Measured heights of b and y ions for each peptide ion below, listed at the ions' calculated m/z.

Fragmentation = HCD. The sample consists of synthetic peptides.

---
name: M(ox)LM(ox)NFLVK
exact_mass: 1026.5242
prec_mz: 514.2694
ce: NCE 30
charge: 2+
mz_values: [147.113, 246.181, 261.127, 359.265, 384.210, 408.162, 440.752, 506.334, 620.377, 669.273, 767.412, 782.358, 880.496]
intensity_values: [907, 513, 221, 160, 126, 82, 200, 146, 387, 273, 999, 110, 311]
annotation: ["y1", "y2", "b2", "y3", "y6++", "b3", "y7++", "y4", "y5", "b5", "y6", "b6", "y7"]

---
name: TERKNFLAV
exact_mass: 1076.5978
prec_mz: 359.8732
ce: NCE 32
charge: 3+
mz_values: [118.086, 189.123, 231.098, 315.172, 387.199, 388.706, 445.248, 515.294, 629.337, 776.405]
intensity_values: [999, 235, 96, 121, 130, 239, 67, 80, 248, 154]
annotation: ["y1", "y2", "b2", "b5++", "b3", "b6++", "b7++", "b4", "b5", "b6"]

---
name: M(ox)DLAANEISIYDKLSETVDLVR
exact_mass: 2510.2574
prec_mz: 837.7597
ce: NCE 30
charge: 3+
mz_values: [175.119, 263.070, 274.187, 376.154, 387.271, 447.191, 502.298, 518.228, 580.338, 601.367, 637.851, 702.414, 719.383, 761.313, 775.925, 819.441, 831.457, 875.983, 918.489, 940.504, 997.526, 1031.573, 1033.044, 1068.563, 1125.105, 1159.668, 1182.618, 1274.695, 1437.758, 1550.842, 1637.875]
intensity_values: [71, 587, 23, 700, 112, 185, 40, 74, 65, 43, 28, 119, 141, 52, 48, 329, 106, 179, 243, 160, 392, 172, 720, 999, 231, 64, 85, 108, 126, 44, 79]
annotation: ["y1", "b2", "y2", "b3", "y3", "b4", "y4", "b5", "y10++", "y5", "y11++", "y6", "y12++", "b7", "y13++", "y14++", "y7", "y15++", "y8", "y16++", "y17++", "y9", "y18++", "y19++", "y20++", "y10", "y21++", "y11", "y12", "y13", "y14"]

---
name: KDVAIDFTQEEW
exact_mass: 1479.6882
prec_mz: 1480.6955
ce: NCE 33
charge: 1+
mz_values: [205.097, 244.129, 334.140, 343.198, 414.235, 463.182, 527.319, 591.241, 642.346, 692.289, 789.414, 890.462, 1018.520, 1067.468, 1147.563, 1276.606]
intensity_values: [90, 390, 28, 267, 499, 30, 992, 52, 999, 51, 522, 383, 291, 39, 332, 259]
annotation: ["y1", "b2", "y2", "b3", "b4", "y3", "b5", "y4", "b6", "y5", "b7", "b8", "b9", "y8", "b10", "b11"]

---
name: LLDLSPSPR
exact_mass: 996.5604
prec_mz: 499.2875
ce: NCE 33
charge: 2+
mz_values: [175.119, 227.175, 228.632, 272.172, 342.202, 456.257, 542.318, 543.289, 656.373, 771.400, 884.484]
intensity_values: [90, 224, 16, 23, 330, 447, 22, 424, 300, 999, 121]
annotation: ["y1", "b2", "y4++", "y2", "b3", "y4", "b5", "y5", "y6", "y7", "y8"]

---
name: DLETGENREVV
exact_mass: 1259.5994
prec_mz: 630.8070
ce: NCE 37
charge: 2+
mz_values: [118.086, 217.155, 229.118, 358.161, 459.209, 502.298, 616.341, 745.384, 802.405, 903.453, 915.417, 1032.496, 1044.459, 1143.528]
intensity_values: [101, 43, 655, 117, 18, 60, 370, 128, 695, 999, 129, 482, 119, 12]
annotation: ["y1", "y2", "b2", "b3", "b4", "y4", "y5", "y6", "y7", "y8", "b8", "y9", "b9", "b10"]

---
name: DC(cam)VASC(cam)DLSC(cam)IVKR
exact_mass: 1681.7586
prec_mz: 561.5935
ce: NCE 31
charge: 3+
mz_values: [175.119, 276.065, 303.214, 375.133, 402.282, 438.260, 495.774, 515.366, 619.305, 654.824, 675.397, 704.358, 762.429, 875.513, 990.540, 1237.603]
intensity_values: [156, 563, 63, 80, 70, 16, 24, 48, 538, 999, 101, 600, 262, 120, 140, 23]
annotation: ["y1", "b2", "y2", "b3", "y3", "y7++", "y8++", "y4", "y10++", "y11++", "y5", "y12++", "y6", "y7", "y8", "y10"]

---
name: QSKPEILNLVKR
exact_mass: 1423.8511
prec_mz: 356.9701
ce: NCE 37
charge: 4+
mz_values: [175.119, 258.187, 303.214, 315.208, 371.750, 402.282, 515.366, 629.409, 742.493, 855.577, 984.620]
intensity_values: [920, 64, 719, 132, 111, 894, 641, 999, 464, 197, 144]
annotation: ["y1", "y4++", "y2", "y5++", "y6++", "y3", "y4", "y5", "y6", "y7", "y8"]

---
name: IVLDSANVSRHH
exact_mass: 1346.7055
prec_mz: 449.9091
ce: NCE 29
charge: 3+
mz_values: [156.077, 213.160, 268.638, 293.136, 318.172, 326.244, 375.194, 410.712, 449.237, 454.228, 511.742, 528.296, 528.303, 536.269, 568.284, 617.818, 635.337, 749.380, 820.417, 907.449, 1022.476, 1055.584]
intensity_values: [429, 365, 2, 34, 9, 7, 44, 58, 33, 384, 307, 4, 4, 206, 999, 243, 75, 116, 38, 53, 52, 2]
annotation: ["y1", "b2", "y4++", "y2", "y5++", "b3", "y6++", "y7++", "y3", "y8++", "y9++", "b10++", "b5", "y4", "y10++", "y11++", "y5", "y6", "y7", "y8", "y9", "b10"]

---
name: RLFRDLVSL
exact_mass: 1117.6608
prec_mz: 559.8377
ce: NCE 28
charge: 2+
mz_values: [132.102, 219.134, 287.185, 344.698, 401.240, 450.774, 494.290, 688.389, 849.483, 962.567]
intensity_values: [78, 300, 59, 999, 88, 237, 214, 51, 81, 120]
annotation: ["y1", "y2", "b4++", "b5++", "b6++", "b7++", "b8++", "b5", "y7", "y8"]

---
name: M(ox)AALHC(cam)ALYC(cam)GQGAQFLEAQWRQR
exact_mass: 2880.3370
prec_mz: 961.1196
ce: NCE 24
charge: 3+
mz_values: [219.080, 290.117, 422.730, 540.260, 760.826, 771.328, 837.927, 884.412, 917.942, 999.474, 1056.016, 1091.534, 1171.549, 1240.079, 1296.621]
intensity_values: [377, 345, 222, 452, 175, 265, 182, 204, 225, 327, 287, 405, 999, 677, 340]
annotation: ["b2", "b3", "y6++", "b5", "b14++", "b7", "y14++", "b8", "y15++", "y16++", "y17++", "y18++", "y19++", "y20++", "y21++"]

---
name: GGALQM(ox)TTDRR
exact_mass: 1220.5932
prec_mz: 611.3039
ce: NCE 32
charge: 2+
mz_values: [175.119, 186.087, 299.171, 331.220, 427.230, 462.222, 518.764, 554.282, 574.265, 648.342, 891.388, 1047.489]
intensity_values: [340, 194, 227, 999, 98, 26, 40, 20, 46, 25, 98, 47]
annotation: ["y1", "b3", "b4", "y2", "b5", "y7++", "y8++", "y9++", "b6", "y5", "b9", "b10"]

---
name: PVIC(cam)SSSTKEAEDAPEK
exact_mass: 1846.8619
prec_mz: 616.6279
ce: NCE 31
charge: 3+
mz_values: [147.113, 197.128, 276.155, 310.213, 373.208, 444.245, 508.748, 545.266, 557.275, 559.272, 580.784, 602.788, 645.306, 646.304, 688.315, 689.820, 702.819, 731.339, 738.338, 759.352, 769.836, 826.378, 832.387, 875.912, 888.395, 1016.490]
intensity_values: [273, 268, 78, 79, 487, 459, 135, 126, 50, 187, 66, 51, 52, 155, 187, 272, 186, 66, 97, 256, 999, 147, 59, 58, 253, 50]
annotation: ["y1", "b2", "y2", "b3", "y3", "y4", "y9++", "b10++", "b5", "y5", "b11++", "y11++", "b12++", "y12++", "y6", "y13++", "b13++", "b7", "b14++", "y7", "y14++", "y15++", "b8", "y16++", "y8", "y9"]